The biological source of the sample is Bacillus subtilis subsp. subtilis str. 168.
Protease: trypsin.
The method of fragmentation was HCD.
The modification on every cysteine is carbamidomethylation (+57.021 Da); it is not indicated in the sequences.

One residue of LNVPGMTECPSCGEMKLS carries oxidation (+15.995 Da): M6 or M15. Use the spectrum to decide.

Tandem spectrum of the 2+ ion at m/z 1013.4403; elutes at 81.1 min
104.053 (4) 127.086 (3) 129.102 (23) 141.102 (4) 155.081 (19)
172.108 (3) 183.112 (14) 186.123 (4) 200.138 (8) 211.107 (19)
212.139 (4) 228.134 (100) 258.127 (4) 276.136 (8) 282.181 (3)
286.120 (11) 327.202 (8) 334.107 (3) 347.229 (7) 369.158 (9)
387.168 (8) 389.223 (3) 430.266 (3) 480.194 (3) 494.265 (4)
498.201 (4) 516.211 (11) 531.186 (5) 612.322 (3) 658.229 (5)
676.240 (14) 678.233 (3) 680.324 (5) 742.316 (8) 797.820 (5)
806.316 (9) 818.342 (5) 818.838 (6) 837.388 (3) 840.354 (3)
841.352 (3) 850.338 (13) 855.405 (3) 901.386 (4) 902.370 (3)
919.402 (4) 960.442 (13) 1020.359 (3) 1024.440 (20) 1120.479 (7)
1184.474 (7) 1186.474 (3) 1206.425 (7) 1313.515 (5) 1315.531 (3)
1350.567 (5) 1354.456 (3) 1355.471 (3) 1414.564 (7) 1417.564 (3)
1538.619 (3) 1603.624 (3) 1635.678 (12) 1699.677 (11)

The ions y9 at 1024.440, y10 at 1184.474 and y12 at 1414.564 fit M15 and not M6. The residue carrying it is M15: LNVPGMTECPSCGEM[Oxidation]KLS.

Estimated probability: 0.99
Fragment assignments: imm(M) at 104.053, internal-PG-28 at 127.086, internal-PG at 155.081, a2 at 200.138, b2-17 at 211.107, b2 at 228.134, internal-M[Oxidation]K at 276.136, internal-PGM at 286.120, b3 at 327.202, internal-GEM[Oxidation] at 334.107, y3 at 347.229, internal-PGMT at 387.168, internal-M[Oxidation]KL at 389.223, y4-64 at 430.266, y4 at 494.265, internal-PGMTE at 516.211, internal-PSCGE at 531.186, b6 at 612.322, internal-PGMTEC at 676.240, y6 at 680.324, y15-64(2+) at 818.342, y15-64(2+) M+1 at 818.838, y7 at 840.354, y15(2+) at 850.338, y9-64 at 960.442, y9 at 1024.440, y10-64 at 1120.479, y10 at 1184.474, y11 at 1313.515, y12-64 at 1350.567, y12 at 1414.564, y14-64 at 1538.619, y15-64 at 1635.678, y15 at 1699.677